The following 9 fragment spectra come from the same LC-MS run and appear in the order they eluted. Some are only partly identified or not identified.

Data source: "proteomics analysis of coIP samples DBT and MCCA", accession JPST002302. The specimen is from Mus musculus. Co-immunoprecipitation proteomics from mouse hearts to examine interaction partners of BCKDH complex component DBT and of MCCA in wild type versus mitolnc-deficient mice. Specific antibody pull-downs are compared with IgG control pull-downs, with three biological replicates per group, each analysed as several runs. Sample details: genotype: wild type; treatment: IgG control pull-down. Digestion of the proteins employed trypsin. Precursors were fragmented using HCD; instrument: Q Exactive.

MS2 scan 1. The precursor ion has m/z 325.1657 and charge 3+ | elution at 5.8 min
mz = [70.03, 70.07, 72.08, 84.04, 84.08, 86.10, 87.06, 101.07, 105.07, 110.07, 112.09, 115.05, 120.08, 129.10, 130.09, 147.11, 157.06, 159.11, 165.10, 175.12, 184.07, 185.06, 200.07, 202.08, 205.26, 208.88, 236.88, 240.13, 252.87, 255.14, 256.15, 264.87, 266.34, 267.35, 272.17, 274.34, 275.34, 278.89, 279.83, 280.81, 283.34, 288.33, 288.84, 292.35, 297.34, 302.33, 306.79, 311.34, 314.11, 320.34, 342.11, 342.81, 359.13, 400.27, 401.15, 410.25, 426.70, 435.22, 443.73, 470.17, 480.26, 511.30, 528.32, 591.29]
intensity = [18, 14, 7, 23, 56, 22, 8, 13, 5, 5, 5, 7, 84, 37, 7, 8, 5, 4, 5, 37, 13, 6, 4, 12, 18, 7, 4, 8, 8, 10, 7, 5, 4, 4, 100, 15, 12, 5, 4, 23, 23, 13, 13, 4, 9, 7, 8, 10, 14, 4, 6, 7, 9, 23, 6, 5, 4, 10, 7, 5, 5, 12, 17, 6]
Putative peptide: SNN(-17.03)FQKPR (confidence 55%) / SN(-17.03)NFQKPR (confidence 5%) / SNNFQ(-17.03)KPR (confidence 5%) / none of these (confidence 35%)
Fragment ions, assuming the first: y1 175.12, y2 272.17, y3 400.27, y4 528.32, y7++ 443.73, b2 202.08, y2-NH3 255.14, y4-NH3 511.30, y4-NH3++ 256.15, y7-NH3++ 435.22, b2-H2O 184.07, b2-NH3 185.06, internal NN(-17.03)F 359.13, immonium P 70.07, immonium Q-NH3 84.04, immonium K-NH3 84.08, immonium N 87.06, immonium Q 101.07, immonium R-NH3 112.09, immonium F 120.08

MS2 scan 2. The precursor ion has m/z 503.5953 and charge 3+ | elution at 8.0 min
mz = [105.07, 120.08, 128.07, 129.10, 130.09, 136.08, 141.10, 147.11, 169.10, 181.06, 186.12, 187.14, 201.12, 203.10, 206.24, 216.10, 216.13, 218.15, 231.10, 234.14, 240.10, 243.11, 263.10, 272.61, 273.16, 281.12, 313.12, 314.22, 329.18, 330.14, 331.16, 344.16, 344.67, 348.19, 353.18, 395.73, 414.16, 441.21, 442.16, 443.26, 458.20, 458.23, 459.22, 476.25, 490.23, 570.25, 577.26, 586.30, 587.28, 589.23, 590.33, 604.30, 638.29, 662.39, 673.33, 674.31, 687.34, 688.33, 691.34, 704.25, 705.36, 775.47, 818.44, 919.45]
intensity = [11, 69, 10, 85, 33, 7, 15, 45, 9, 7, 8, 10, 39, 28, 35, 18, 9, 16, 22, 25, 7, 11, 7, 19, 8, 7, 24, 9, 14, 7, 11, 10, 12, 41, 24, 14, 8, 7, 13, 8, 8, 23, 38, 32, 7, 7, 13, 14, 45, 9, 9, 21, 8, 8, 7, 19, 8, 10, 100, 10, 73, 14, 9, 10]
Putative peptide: K(+57.02)KEFDISQQNSK (confidence 65%) / KK(+57.02)EFDISQQNSK (confidence 5%) / none of these (confidence 30%)
Fragment ions, assuming the first: y1 147.11, y2 234.14, y3 348.19, y4 476.25, y5 604.30, y6 691.34, y8 919.45, b2 314.22, b3 443.26, b4 590.33, b5 705.36, b5++ 353.18, b6 818.44, y1-H2O 129.10, y1-NH3 130.09, y2-H2O 216.13, y3-NH3 331.16, y4-H2O 458.23, y4-NH3 459.22, y5-H2O 586.30, y5-NH3 587.28, y6-H2O 673.33, y6-NH3 674.31, b5-H2O 687.34, b5-NH3 688.33, b5-NH3++ 344.67, internal IS 201.12, internal SQ 216.10, internal QN 243.11, internal FD 263.10, internal ISQ 329.18, internal QNS 330.14, internal SQQ 344.16, internal SQQN 458.20, immonium F 120.08

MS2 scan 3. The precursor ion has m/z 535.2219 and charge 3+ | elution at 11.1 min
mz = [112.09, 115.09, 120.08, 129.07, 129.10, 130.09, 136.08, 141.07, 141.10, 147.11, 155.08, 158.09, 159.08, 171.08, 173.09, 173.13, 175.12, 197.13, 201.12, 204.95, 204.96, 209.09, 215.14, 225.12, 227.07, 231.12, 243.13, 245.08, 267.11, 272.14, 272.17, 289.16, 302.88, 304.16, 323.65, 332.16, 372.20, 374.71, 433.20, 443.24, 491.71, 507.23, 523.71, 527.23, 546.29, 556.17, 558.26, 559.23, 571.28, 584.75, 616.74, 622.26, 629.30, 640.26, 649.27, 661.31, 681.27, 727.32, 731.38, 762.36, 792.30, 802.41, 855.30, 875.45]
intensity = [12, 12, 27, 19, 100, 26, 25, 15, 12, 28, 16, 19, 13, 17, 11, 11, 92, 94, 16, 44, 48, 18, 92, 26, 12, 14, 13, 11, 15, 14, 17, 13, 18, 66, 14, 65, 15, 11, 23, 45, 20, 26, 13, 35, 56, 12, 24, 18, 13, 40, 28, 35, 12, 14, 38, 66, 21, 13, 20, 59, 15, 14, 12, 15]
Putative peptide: ELEDATETADAM(+15.99)NR + a sodium ion in place of a proton (+21.982 Da) (site open) (confidence 90%)
Protein's organism: Mus musculus
Fragment ions: y1 175.12, y2 289.16, y4 507.23, y5 622.26, y9++ 523.71, y10++ 559.23, y11++ 616.74, y12++ 681.27, b2 243.13, y1-NH3 158.09, y2-NH3 272.14, y3-CH4SO 372.20, y4-CH4SO 443.24, y5-CH4SO 558.26, y6-CH4SO 629.30, y9-CH4SO++ 491.71, y10-CH4SO++ 527.23, y11-CH4SO++ 584.75, y12-CH4SO++ 649.27, b2-H2O 225.12, b7-H2O 792.30, a2 215.14, immonium R-NH3 112.09

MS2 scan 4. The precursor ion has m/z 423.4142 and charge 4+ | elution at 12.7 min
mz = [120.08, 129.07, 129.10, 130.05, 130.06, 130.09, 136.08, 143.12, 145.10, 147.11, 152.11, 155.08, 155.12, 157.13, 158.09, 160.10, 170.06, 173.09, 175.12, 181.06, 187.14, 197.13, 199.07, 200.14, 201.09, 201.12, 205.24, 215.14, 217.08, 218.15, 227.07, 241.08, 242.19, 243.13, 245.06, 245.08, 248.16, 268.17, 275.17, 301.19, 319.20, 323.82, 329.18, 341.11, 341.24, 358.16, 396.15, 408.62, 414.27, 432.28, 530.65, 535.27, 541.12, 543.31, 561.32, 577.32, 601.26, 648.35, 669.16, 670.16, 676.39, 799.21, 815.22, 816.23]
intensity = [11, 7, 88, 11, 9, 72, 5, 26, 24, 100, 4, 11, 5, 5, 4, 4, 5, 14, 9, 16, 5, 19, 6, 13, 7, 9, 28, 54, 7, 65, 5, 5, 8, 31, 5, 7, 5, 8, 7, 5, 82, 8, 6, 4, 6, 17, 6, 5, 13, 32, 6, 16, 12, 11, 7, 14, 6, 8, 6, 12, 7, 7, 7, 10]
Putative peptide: LEDEEEM(+15.99)NAELTAK + an iron(III) ion in place of three protons (+52.911 Da) (site open) (confidence 90%)
Fragment ions: y1 147.11, y2 218.15, y3 319.20, y3++ 160.10, y4 432.28, y5 561.32, b2 243.13, b3 358.16, b5 669.16, y1-H2O 129.10, y1-NH3 130.09, y2-H2O 200.14, y2-NH3 201.12, y3-H2O 301.19, y4-H2O 414.27, y5-H2O 543.31, a2 215.14, internal TA-CO 145.10, internal TA-H2O 155.08, internal TA 173.09, internal AE 201.09, internal ED-CO 217.08, internal ED-H2O 227.07, internal ED 245.08

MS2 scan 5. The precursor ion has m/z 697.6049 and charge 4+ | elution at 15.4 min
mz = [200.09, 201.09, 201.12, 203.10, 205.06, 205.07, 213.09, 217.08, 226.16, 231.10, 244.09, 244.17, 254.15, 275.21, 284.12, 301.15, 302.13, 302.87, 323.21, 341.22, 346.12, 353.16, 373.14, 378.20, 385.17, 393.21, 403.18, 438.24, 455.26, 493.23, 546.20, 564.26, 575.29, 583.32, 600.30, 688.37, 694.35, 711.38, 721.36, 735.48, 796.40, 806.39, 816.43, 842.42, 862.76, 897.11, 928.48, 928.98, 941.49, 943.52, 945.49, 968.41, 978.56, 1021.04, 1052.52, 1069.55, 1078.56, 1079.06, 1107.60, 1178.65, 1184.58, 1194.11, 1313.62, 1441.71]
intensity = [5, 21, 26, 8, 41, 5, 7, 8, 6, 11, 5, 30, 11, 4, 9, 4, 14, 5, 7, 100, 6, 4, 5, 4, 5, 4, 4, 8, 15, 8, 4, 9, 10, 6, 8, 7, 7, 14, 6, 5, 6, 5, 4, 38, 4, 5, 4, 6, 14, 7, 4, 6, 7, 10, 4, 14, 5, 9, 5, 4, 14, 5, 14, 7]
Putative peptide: VTAETEN(+0.98)GKTVTIKEDQVMQQNPPK picked at isotope +1 (confidence 90%)
Chemical formula: C117H196N32O44S | Bond coverage: 15 of 24 | Protein's organism: Mus musculus
Fragment ions: y2 244.17, y3 341.22, y4 455.26, y5 583.32, y6 711.38, y7 842.42, y8 941.49, y9 1069.55, y10 1184.58, y11 1313.62, y12 1441.71, y12++ 721.36, y16++ 928.48, y18++ 1021.04, y19++ 1078.56, y23+++ 862.76, b2 201.12, y2-H2O 226.16, y3-H2O 323.21, y4-NH3 438.24, y6-NH3 694.35, y9-NH3 1052.52, b3-H2O 254.15, internal AE 201.09, internal ET-CO 203.10, internal ET-H2O 213.09, internal ET 231.10, internal DQ 244.09, internal TAE-H2O 284.12, internal N(+0.98)GK 301.15, internal TAE 302.13, internal TEN(+0.98) 346.12, internal EDQ 373.14, internal TAET 403.18, y16++ iso1 928.98, y19++ iso1 1079.06

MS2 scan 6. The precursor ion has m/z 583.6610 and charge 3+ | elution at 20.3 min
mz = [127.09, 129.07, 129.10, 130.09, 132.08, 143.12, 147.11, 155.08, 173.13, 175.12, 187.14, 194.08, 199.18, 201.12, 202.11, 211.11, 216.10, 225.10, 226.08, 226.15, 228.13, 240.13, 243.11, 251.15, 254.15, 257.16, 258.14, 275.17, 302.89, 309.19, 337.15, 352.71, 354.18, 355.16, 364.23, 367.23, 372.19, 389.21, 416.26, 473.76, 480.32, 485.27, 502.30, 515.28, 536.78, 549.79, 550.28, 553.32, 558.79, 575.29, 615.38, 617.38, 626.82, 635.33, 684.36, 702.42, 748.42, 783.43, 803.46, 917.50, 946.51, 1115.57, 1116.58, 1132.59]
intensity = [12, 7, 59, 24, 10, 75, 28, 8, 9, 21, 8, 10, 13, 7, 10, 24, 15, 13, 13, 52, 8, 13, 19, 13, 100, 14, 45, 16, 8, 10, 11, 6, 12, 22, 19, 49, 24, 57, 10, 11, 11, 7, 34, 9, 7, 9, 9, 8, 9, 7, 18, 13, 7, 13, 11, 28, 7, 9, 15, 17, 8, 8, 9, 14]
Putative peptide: (+26.02)-VQLLHSQNTSLINQK (confidence 90%)
Bond coverage: 13 of 14 | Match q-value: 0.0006
Fragment ions: y1 147.11, y2 275.17, y3 389.21, y4 502.30, y5 615.38, y6 702.42, y7 803.46, y8 917.50, y10 1132.59, y11++ 635.33, y13++ 748.42, b2 254.15, b3 367.23, b4 480.32, b5 617.38, b5++ 309.19, b6++ 352.71, b8 946.51, b8++ 473.76, y1-H2O 129.10, y1-NH3 130.09, y2-H2O 257.16, y2-NH3 258.14, y3-NH3 372.19, y4-NH3 485.27, y10-NH3 1115.57, y11-NH3++ 626.82, b9-H2O++ 515.28, b10-H2O 1116.58, b10-H2O++ 558.79, a2 226.15, internal SL-CO 173.13, internal SL 201.12, internal SQ 216.10, internal HS 225.10, internal IN 228.13, internal QN 243.11, internal LH 251.15, internal LLH 364.23

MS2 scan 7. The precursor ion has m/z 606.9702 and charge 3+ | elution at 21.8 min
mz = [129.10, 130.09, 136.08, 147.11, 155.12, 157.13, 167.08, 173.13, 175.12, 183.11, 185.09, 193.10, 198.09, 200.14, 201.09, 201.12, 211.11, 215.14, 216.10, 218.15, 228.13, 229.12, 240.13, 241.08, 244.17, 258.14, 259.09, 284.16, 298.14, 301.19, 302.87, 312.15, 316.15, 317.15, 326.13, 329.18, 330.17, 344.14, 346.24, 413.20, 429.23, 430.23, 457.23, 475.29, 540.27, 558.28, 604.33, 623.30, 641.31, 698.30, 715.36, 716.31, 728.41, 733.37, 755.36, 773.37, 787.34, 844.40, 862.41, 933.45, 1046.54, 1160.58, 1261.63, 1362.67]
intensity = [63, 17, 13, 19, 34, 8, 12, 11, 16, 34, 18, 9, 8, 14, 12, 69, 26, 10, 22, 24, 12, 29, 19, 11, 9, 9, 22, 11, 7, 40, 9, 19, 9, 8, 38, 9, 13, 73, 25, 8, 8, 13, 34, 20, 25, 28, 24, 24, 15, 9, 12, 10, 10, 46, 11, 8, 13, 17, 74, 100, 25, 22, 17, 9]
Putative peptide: (+42.01)-VSDLTTNLAEEEEKAK (confidence 90%)
Chemical formula: C76H127N19O32 | Bond coverage: 14 of 15 | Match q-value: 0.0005 | Protein's organism: Mus musculus
Fragment ions: y1 147.11, y2 218.15, y3 346.24, y4 475.29, y5 604.33, y6 733.37, y7 862.41, y8 933.45, y9 1046.54, y10 1160.58, y11 1261.63, y12 1362.67, b2 229.12, b3 344.14, b4 457.23, b5 558.28, b7 773.37, y1-H2O 129.10, y1-NH3 130.09, y2-H2O 200.14, y6-H2O 715.36, y7-H2O 844.40, b2-H2O 211.11, b3-H2O 326.13, b5-H2O 540.27, b6-H2O 641.31, b7-H2O 755.36, a2 201.12, a3 316.15, a4 429.23, internal TN-H2O 198.09, internal AE 201.09, internal LT 215.14, internal TN 216.10, internal NL 228.13, internal EK-H2O 240.13, internal EE-H2O 241.08, internal EK 258.14, internal EE 259.09, internal DLT-H2O 312.15, internal TTN 317.15, internal TNL 329.18, internal DLT 330.17, internal LTTN 430.23

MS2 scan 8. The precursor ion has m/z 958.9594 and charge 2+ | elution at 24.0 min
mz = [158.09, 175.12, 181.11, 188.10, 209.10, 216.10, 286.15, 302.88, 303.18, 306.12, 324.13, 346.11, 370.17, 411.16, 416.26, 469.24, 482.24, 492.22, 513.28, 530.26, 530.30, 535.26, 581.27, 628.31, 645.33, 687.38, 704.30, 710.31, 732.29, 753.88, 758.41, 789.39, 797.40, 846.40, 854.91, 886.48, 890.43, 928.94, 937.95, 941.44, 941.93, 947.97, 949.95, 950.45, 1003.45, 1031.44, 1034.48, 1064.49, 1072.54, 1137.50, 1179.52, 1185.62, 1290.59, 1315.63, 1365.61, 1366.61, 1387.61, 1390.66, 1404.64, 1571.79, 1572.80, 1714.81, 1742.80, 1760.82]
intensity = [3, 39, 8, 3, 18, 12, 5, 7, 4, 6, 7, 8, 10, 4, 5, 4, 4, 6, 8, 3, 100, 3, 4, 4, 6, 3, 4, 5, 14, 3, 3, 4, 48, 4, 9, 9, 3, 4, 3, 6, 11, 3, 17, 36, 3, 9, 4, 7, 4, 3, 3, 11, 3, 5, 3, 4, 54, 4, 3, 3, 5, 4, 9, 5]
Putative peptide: HADSVAELGEQIDNLQR with a sodium ion in place of a proton (+21.982 Da); the site is not settled (confidence 90%)
Fragment ions: y1 175.12, y2 303.18, y3 416.26, y4 530.30, y5 645.33, y6 758.41, y7 886.48, y9 1072.54, y10 1185.62, y13++ 753.88, y14++ 797.40, y15++ 854.91, y16++ 890.43, b2 209.10, b3 324.13, b4 411.16, b6 581.27, b7 732.29, b10 1031.44, b13 1387.61, b16 1742.80, y1-NH3 158.09, y2-NH3 286.15, y4-NH3 513.28, y5-NH3 628.31, y12-NH3 1390.66, y15-NH3++ 846.40, b3-H2O 306.12, b5-H2O 492.22, a2 181.11, a7 704.30, a10 1003.45, a16 1714.81, p-H2O++ 949.95, p-NH3++ 950.45

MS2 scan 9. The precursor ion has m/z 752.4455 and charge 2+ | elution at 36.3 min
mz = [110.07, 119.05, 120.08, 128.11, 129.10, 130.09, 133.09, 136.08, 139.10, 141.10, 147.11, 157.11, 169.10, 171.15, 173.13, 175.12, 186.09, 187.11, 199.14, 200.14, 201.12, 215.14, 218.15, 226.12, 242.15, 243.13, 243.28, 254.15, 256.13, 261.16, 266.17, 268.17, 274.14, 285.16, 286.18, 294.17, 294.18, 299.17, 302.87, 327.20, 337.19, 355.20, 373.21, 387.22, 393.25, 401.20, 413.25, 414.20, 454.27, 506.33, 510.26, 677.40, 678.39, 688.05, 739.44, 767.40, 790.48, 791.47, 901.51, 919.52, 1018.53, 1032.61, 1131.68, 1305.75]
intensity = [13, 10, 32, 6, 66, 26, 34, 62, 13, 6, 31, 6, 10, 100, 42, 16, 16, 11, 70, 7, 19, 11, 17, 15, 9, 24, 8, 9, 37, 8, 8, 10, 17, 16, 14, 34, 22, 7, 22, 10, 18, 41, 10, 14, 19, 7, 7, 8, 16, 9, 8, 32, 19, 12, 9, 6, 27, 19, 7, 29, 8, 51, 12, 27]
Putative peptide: VVSSVLQ(+0.98)LGNIVFK (confidence 90%) / VVSSVLQLGN(+0.98)IVFK (confidence 10%)
Chemical formula: C70H118N16O20 | Bond coverage: 11 of 13 | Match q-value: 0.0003 | Protein's organism: Mus musculus
Fragment ions, assuming the first: y1 147.11, y2 294.18, y3 393.25, y4 506.33, y6 677.40, y7 790.48, y8 919.52, y9 1032.61, y10 1131.68, y12 1305.75, b2 199.14, b3 286.18, b4 373.21, y1-H2O 129.10, y1-NH3 130.09, b3-H2O 268.17, b4-H2O 355.20, b5-H2O 454.27, a2 171.15, internal VS-H2O 169.10, internal VS 187.11, internal LQ(+0.98)-CO 215.14, internal LQ(+0.98) 243.13, internal VSS-H2O 256.13, internal VSS 274.14, internal LGN 285.16, internal NIV 327.20, internal SSVL 387.22, internal Q(+0.98)LGN 414.20, immonium F 120.08